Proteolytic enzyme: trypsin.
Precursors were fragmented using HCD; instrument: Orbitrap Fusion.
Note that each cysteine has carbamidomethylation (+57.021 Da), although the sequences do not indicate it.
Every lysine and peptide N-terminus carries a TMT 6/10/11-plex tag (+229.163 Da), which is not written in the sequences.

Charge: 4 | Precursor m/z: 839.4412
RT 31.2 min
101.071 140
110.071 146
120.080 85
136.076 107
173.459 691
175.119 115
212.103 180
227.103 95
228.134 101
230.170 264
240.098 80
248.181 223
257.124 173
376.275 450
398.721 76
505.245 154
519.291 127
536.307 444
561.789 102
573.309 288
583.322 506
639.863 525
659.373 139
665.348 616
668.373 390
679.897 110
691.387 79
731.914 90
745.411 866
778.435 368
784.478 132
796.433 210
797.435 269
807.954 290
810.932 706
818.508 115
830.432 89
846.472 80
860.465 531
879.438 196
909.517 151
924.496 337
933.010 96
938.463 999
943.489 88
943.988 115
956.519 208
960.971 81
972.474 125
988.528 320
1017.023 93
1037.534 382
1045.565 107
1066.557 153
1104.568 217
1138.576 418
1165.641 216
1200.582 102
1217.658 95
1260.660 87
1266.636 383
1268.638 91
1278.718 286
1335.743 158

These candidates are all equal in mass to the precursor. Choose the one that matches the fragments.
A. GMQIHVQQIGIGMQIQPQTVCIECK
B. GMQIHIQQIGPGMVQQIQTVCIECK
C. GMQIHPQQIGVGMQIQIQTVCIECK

Candidate B: GMQIHIQQIGPGMVQQIQTVCIECK. Matched ions (b and y): 12 for A, 24 for B and 14 for C.

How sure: secure, 99%
Fragment ions: 376.275 (y1), 536.307 (y2), 665.348 (y3), 778.435 (y4), 938.463 (y5), 1037.534 (y6), 1138.576 (y7), 1266.636 (y8), 659.373 (b4), 796.433 (b5), 398.721 (b5^2), 909.517 (b6), 519.291 (b7^2), 1165.641 (b8), 583.322 (b8^2), 1278.718 (b9), 639.863 (b9^2), 1335.743 (b10), 668.373 (b10^2), 745.411 (b12^2), 810.932 (b13^2), 860.465 (b14^2), 924.496 (b15^2), 988.528 (b16^2), 212.103 (int. GPG), 228.134 (int. VQ), 257.124 (int. QQ), 101.071 (immonium Q), 110.071 (immonium H), 230.170 (cleaved tag)